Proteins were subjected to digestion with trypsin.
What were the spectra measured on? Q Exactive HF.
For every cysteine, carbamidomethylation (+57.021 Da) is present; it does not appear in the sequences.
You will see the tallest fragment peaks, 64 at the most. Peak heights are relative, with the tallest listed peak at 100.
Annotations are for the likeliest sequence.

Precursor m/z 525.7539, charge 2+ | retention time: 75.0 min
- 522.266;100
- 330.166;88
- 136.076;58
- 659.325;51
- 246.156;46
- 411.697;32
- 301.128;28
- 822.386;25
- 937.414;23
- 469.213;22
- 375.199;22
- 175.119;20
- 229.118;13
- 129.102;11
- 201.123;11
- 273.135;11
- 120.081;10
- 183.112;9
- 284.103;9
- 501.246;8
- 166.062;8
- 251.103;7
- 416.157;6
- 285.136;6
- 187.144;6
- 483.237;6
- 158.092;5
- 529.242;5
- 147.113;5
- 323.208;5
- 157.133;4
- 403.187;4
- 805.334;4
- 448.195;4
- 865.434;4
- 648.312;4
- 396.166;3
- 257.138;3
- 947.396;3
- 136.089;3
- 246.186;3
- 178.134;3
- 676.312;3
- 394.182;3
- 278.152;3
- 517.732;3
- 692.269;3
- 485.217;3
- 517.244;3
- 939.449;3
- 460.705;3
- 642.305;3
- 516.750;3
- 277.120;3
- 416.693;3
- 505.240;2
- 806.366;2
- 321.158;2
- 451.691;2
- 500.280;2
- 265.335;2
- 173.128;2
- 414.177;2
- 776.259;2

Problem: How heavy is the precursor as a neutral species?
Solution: Using (m/z − 1.00728) × 2, the mass is 1049.493 Da.

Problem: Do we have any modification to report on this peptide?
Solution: Modifications to report: none.

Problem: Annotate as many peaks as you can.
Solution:
175.119: y1 +R
246.156: y2 +A
375.199: y3 +E
522.266: y4 +F
659.325: y5 +H
330.166: y5++
822.386: y6 +Y
411.697: y6++
937.414: y7 +D
469.213: y7++
229.118: b2 +ID
529.242: b4 +YH
676.312: b5 +F
158.092: y1-NH3
505.240: y4-NH3
642.305: y5-NH3
321.158: y5-H2O++
201.123: a2
501.246: a4
648.312: a5
516.750: precursor-H2O++
517.244: precursor-NH3++
257.138: internal HF-CO
273.135: internal YH-CO
277.120: internal FE
285.136: internal HF
301.128: internal YH
396.166: internal HFE-H2O
414.177: internal HFE
416.157: internal DYH
448.195: internal YHF
485.217: internal HFEA
120.081: imm(F)
136.076: imm(Y)

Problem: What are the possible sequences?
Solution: IDYHFEAR
Chance of being right: 0.99

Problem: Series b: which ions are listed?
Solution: b2, b4 and b5.

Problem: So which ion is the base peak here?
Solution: The identity of the m/z 522.266 peak is y4: the last 4 residues (FEAR), charge 1+.

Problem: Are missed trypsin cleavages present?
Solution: No missed sites.

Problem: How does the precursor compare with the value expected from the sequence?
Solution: By calculation the m/z is 525.7538, which means an error of +0.2 ppm.